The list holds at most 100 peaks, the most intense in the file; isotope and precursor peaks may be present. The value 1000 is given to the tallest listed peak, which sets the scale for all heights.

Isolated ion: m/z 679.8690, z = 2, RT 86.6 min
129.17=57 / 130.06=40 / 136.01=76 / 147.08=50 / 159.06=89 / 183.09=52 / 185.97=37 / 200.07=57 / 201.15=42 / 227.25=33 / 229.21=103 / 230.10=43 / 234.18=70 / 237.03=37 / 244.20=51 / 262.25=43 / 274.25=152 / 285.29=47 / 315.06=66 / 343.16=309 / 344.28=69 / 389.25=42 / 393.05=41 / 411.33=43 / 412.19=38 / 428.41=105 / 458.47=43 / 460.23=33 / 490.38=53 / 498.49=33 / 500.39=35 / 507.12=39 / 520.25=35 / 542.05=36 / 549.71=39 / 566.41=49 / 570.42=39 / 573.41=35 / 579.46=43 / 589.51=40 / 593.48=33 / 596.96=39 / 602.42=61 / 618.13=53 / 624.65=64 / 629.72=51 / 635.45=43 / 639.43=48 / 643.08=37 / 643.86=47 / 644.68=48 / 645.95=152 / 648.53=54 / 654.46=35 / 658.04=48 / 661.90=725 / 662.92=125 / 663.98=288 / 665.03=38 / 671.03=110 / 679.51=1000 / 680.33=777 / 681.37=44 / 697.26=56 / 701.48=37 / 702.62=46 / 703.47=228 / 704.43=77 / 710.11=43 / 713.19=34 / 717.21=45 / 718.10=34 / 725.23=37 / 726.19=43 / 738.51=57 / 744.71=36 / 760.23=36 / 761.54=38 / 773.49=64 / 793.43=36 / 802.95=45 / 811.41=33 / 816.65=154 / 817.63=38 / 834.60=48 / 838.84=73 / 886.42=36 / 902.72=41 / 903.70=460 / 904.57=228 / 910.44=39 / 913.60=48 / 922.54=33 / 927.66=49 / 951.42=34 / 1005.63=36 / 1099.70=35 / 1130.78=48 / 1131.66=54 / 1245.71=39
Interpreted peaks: 274.25 (y2+ +VR) | 389.25 (y3+ +D) | 602.42 (y5+ +VN) | 703.47 (y6+ +T) | 816.65 (y7+ +L) | 903.70 (y8+ +S) | 1130.78 (y10+ +NI) | 1245.71 (y11+ +D) | 229.21 (b2+ +ID) | 343.16 (b3+ +N) | 639.43 (b6-NH3+) | 428.41 (a4+) | 671.03 (precursor-H2O++) | 704.43 (y6+ iso1) | 817.63 (y7+ iso1) | 904.57 (y8+ iso1)
Likeliest peptide: IDNISLTVNDVR 99%
Modified residues: none | Backbone bonds with an ion: 9 of 11 | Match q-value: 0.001 | Source protein: Multimerin-1 (MMRN1, Q13201) | Position in protein: 342-353 | Species: Homo sapiens | Order not fixed by the main ion series: V8-N9, V11-R12

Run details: This sample is of Homo sapiens origin. Conditions of this sample: material: neuron-derived exosomes from blood plasma; extract: L1CAM immunocapture, S-trap tryptic digest. Digestion: trypsin. Measured on Orbitrap Fusion (HCD). MS2 resolution: low (0.5 m/z tolerance).